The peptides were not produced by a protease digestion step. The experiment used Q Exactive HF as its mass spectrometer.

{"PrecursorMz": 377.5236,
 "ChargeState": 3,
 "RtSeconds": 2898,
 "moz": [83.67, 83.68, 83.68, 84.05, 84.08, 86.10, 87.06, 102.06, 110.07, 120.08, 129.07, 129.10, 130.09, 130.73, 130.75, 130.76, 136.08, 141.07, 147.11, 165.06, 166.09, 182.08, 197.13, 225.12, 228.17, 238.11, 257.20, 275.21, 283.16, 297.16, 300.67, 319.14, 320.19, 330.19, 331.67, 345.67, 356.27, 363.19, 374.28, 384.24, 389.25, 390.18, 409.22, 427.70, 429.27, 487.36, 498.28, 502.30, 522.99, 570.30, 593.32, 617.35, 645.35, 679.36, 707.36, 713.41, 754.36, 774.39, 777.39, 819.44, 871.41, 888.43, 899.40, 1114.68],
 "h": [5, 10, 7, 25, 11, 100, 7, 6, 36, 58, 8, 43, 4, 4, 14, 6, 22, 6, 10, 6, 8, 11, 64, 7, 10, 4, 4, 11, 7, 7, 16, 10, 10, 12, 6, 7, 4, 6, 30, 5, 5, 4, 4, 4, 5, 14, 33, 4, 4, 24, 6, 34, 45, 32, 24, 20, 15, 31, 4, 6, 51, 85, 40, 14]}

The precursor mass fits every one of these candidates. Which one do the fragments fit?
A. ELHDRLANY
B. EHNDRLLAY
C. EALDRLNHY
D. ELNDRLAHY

Answer: D

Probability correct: 99%
Fragment annotation:
84.05 → immonium E-H2O
86.10 → immonium L/I
87.06 → immonium N
102.06 → a1
110.07 → immonium H
136.08 → immonium Y
182.08 → y1
225.12 → b2-H2O
319.14 → y2
330.19 → y5 2+
390.18 → y3
774.39 → y6
871.41 → y7-NH3
888.43 → y7
Likely also present: GRIGNFIVKK, charge 3, m/z 377.90; its peaks: y1 147.11, y2 275.21, y3 374.28, b4 384.24, y4 487.36, b5 498.28, b6 645.35